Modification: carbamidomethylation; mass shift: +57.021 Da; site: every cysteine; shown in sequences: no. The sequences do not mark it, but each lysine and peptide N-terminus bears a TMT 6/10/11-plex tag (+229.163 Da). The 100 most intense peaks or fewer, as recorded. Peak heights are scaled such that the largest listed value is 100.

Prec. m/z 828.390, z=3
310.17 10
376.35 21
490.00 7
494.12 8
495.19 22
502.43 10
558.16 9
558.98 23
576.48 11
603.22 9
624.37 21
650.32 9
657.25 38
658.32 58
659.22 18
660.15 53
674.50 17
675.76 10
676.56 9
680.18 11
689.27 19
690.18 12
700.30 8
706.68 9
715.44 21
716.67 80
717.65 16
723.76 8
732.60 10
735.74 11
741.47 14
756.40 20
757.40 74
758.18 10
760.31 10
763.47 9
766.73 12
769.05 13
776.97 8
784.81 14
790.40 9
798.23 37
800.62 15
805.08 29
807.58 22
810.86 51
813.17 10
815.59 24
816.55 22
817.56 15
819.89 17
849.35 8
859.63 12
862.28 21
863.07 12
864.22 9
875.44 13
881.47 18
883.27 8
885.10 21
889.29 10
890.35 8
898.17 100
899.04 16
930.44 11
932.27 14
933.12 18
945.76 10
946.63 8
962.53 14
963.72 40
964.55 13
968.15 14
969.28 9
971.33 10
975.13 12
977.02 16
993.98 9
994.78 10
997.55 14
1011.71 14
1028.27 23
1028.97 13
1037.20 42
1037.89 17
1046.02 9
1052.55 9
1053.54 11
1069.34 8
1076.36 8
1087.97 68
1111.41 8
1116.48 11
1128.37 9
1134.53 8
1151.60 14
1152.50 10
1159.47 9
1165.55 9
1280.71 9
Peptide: ACAAAGQSGLMALYEAMFTQY
Probability correct: 90%
Modified residues: only the fixed ones
Cleavages seen: 13 of 20
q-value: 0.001
Cleavage: one end was not made by the enzyme
Fragment annotation: 898.17 is b16²⁺; 716.67 is b13²⁺; 1087.97 is b19²⁺; 660.15 is b12²⁺; 1037.20 is b18²⁺; 963.72 is b17²⁺; 798.23 is b14²⁺; 558.98 is b10²⁺; 624.37 is b11²⁺; 689.27 is y5; 674.50 is b5; 1151.60 is b20²⁺; 1116.48 is b10; 889.29 is y7; 760.31 is y6; 310.17 is y2; 558.16 is y4; 1165.55 is y9; 1052.55 is y8; 603.22 is b4; 890.35 is y7 iso1

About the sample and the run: Taxon: Homo sapiens. Experimental condition: fraction: 5. The proteins underwent trypsin digestion. Instrument = Orbitrap Fusion Lumos; fragmentation = CID. MS2 resolution: low (0.5 m/z tolerance).